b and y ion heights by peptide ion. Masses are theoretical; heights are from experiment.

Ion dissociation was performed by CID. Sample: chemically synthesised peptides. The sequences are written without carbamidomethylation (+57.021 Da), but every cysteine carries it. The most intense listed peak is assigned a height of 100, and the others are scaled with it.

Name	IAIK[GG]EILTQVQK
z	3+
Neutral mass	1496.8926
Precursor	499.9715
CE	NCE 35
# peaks
147.1128:2 <y1>;
185.1284:19 <b2>;
275.1714:3 <y2>;
298.2125:6 <b3>;
302.1767:8 <y5^2>;
335.2001:2 <b5^2>;
358.7187:15 <y6^2>;
374.2398:7 <y3>;
391.7422:18 <b6^2>;
415.2607:5 <y7^2>;
448.2842:42 <b7^2>;
479.7820:6 <y8^2>;
540.3504:7 <b4>;
562.8373:7 <b9^2>;
600.8510:20 <y9^2>;
603.3461:65 <y5>;
612.3715:11 <b10^2>;
657.3930:100 <y10^2>;
669.3930:9 <b5>;
676.4008:14 <b11^2>;
692.9116:17 <y11^2>;
716.4301:26 <y6>;
782.4771:20 <b6>;
829.5142:2 <y7>;
895.5612:7 <b7>;
996.6088:1 <b8>

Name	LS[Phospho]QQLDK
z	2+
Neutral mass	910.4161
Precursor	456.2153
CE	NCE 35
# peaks
147.1128:43 <y1>;
262.1397:100 <y2>;
281.0897:45 <b2>;
316.1741:10 <y5^2>;
375.2238:64 <y3>;
503.2824:57 <y4>;
537.2068:21 <b4>;
631.3409:80 <y5>;
650.2909:29 <b5>;
765.3179:50 <b6>;
798.3394:56 <y6>

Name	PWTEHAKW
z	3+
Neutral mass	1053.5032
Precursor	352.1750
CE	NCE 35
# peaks
205.0972:12 <y1>;
271.1477:17 <y4^2>;
284.1393:16 <b2>;
326.1479:29 <b5^2>;
333.1921:5 <y2>;
335.6690:4 <y5^2>;
361.6665:3 <b6^2>;
385.1870:3 <b3>;
386.1928:45 <y6^2>;
404.2292:25 <y3>;
425.7140:17 <b7^2>;
479.2325:100 <y7^2>;
514.2296:12 <b4>;
541.2881:7 <y4>;
651.2885:1 <b5>;
670.3307:4 <y5>;
722.3256:2 <b6>;
771.3784:4 <y6>

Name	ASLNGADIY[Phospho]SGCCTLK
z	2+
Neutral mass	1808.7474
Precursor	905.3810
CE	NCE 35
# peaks
361.2445:2 <y3>;
386.2034:3 <b4>;
443.2249:2 <b5>;
514.2620:3 <b6>;
521.2752:5 <y4>;
591.2402:1 <y9^2>;
629.2889:8 <b7>;
681.3058:5 <y5>;
684.2722:1 <y11^2>;
712.7829:2 <y12^2>;
738.3273:15 <y6>;
742.3730:9 <b8>;
769.8044:19 <y13^2>;
825.3593:47 <y7>;
826.3464:25 <y14^2>;
869.8624:4 <y15^2>;
985.4026:8 <b9>;
1068.3890:100 <y8>;
1072.4347:5 <b10>;
1129.4562:2 <b11>;
1181.4730:35 <y9>;
1289.4868:2 <b12>;
1296.5000:59 <y10>;
1367.5371:9 <y11>;
1424.5586:23 <y12>;
1538.6016:3 <y13>;
1550.5651:1 <b14>;
1663.6492:3 <b15>

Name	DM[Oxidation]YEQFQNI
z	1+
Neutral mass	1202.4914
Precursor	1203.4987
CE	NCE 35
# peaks
426.1329:5 <b3>;
521.2719:11 <y4>;
555.1755:12 <b4>;
649.3304:24 <y5>;
683.2341:32 <b5>;
778.3730:9 <y6>;
830.3026:100 <b6>;
941.4363:29 <y7>;
958.3611:65 <b7>;
1072.4041:70 <b8>;
1088.4717:1 <y8>

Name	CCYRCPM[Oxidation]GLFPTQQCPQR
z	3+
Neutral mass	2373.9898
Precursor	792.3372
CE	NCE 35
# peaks
344.6634:1 <y5^2>;
400.2303:10 <y3>;
449.1619:1 <b6^2>;
459.2165:2 <y7^2>;
484.1319:2 <b3>;
507.7429:50 <y8^2>;
522.6796:4 <b7^2>;
551.1903:7 <b8^2>;
560.2609:12 <y4>;
581.2771:22 <y9^2>;
607.7323:49 <b9^2>;
637.8192:2 <y10^2>;
640.2330:6 <b4>;
666.3299:3 <y11^2>;
681.2665:100 <b10^2>;
688.3195:11 <y5>;
729.7929:6 <b11^2>;
739.8476:7 <y12^2>;
780.3168:16 <b12^2>;
800.2637:2 <b5>;
816.3781:7 <y6>;
844.3460:7 <b13^2>;
868.3893:4 <y14^2>;
897.3164:2 <b6>;
908.3753:15 <b14^2>;
917.4258:8 <y7>;
946.4398:5 <y15^2>;
988.3906:18 <b15^2>;
1014.4785:96 <y8>;
1027.9716:4 <y16^2>;
1036.9170:2 <b16^2>;
1044.3518:2 <b7>;
1101.3733:10 <b8>;
1161.5470:15 <y9>;
1214.4574:12 <b9>;
1331.6525:2 <y11>;
1361.5258:19 <b10>

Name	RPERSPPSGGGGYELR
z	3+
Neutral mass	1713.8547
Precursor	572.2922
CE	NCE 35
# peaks
175.1190:5 <y1>;
254.1611:4 <b2>;
270.1561:7 <b4^2>;
288.2030:44 <y2>;
290.6581:2 <y4^2>;
313.6721:7 <b5^2>;
319.1689:1 <y5^2>;
347.6796:2 <y6^2>;
376.1903:2 <y7^2>;
383.2037:4 <b3>;
404.7010:2 <y8^2>;
410.7249:4 <b7^2>;
417.2456:3 <y3>;
448.2170:3 <y9^2>;
454.2408:2 <b8^2>;
482.7516:4 <b9^2>;
496.7434:5 <y10^2>;
511.2623:4 <b10^2>;
539.3049:16 <b4>;
545.2698:35 <y11^2>;
580.3090:2 <y4>;
588.7858:1 <y12^2>;
626.3369:3 <b5>;
637.3304:4 <y5>;
649.8154:18 <b13^2>;
666.8364:8 <y13^2>;
694.3519:8 <y6>;
714.3367:100 <b14^2>;
723.3896:4 <b6>;
731.3577:10 <y14^2>;
751.3734:10 <y7>;
770.8788:22 <b15^2>;
779.8840:41 <y15^2>;
808.3948:17 <y8>;
820.4424:2 <b7>;
895.4268:5 <y9>;
992.4796:4 <y10>;
1089.5323:8 <y11>;
1176.5643:1 <y12>

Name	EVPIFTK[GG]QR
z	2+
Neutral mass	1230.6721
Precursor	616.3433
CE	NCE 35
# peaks
303.1775:1 <y2>;
502.2878:100 <y7^2>;
545.3154:2 <y3>;
586.3235:1 <b5>;
646.3631:4 <y4>;
793.4315:7 <y5>;
1003.5684:5 <y7>

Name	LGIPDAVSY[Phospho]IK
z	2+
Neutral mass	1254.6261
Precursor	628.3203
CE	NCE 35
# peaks
284.1969:10 <b3>;
486.7255:100 <y8^2>;
496.2766:2 <b5>;
503.2265:3 <y3>;
543.2676:14 <y9^2>;
567.3137:2 <b6>;
571.7783:1 <y10^2>;
590.2585:13 <y4>;
666.3821:6 <b7>;
689.3270:5 <y5>;
760.3641:5 <y6>;
875.3911:3 <y7>;
972.4438:98 <y8>;
996.4438:1 <b9>;
1109.5278:2 <b10>;
1142.5493:1 <y10>